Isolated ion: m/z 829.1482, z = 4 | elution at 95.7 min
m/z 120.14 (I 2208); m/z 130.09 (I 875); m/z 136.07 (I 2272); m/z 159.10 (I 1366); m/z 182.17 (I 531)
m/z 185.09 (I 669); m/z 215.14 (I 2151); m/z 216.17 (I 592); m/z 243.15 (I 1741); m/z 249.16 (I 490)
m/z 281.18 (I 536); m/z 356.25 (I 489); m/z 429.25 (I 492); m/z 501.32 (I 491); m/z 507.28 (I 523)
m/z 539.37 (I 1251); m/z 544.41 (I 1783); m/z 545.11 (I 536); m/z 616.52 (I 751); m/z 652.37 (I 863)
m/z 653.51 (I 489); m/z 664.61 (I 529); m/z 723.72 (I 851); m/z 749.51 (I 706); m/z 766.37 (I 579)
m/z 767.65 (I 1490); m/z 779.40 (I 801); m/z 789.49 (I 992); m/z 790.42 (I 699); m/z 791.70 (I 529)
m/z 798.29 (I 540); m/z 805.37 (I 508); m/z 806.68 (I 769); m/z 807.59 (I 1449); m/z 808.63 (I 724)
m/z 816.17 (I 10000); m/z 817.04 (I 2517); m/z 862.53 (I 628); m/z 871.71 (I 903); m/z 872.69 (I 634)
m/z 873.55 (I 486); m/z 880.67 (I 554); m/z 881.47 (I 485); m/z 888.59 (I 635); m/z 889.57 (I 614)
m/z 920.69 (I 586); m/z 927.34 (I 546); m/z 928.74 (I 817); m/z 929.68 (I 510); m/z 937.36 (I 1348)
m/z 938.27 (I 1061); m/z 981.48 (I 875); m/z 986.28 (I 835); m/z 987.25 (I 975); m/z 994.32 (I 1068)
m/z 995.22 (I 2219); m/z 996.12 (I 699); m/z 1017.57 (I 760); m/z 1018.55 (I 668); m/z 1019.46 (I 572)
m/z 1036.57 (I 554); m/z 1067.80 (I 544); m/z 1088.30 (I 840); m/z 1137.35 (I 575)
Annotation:
* 539.37 = y4
* 652.37 = y5 +I
* 789.49 = y6 +H
* 888.59 = y7 +V
* 1017.57 = y8 +E
* 767.65 = y13^2
* 816.17 = y14^2 +P
* 544.41 = y14^3
* 880.67 = y15^2 +E
* 937.36 = y16^2 +N
* 995.22 = y17^2 +D
* 1088.30 = y18^2 +W
* 243.15 = b2 +EI
* 356.25 = b3 +L
* 749.51 = b6 +YN[Deamidated]D
* 862.53 = b7 +I
* 928.74 = y16-18^2
* 501.32 = b4-18
* 215.14 = a2
* 136.07 = Y immonium
* 159.10 = W immonium
* 653.51 = y5+i
Top candidate: EILYN[Deamidated]DIYNWDNEPSTNTLEVHIHNLR
Match confidence: fairly confident
Next best: EILYNDIYN[Deamidated]WDNEPSTNTLEVHIHNLR (doubtful)
Formula: C147H217N39O49 | Calculated mass: 3312.5687 Da | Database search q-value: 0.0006 | Observed mass: 3312.564 Da | Order not shown by the fragments: E1-I2, Y4-D6, Y8-N9, S15-L19, H24-R27

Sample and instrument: Enzymatic digestion was performed using trypsin. Run on Orbitrap Fusion, fragmented with HCD. Fragment masses are of low resolution, good to about 0.5 m/z.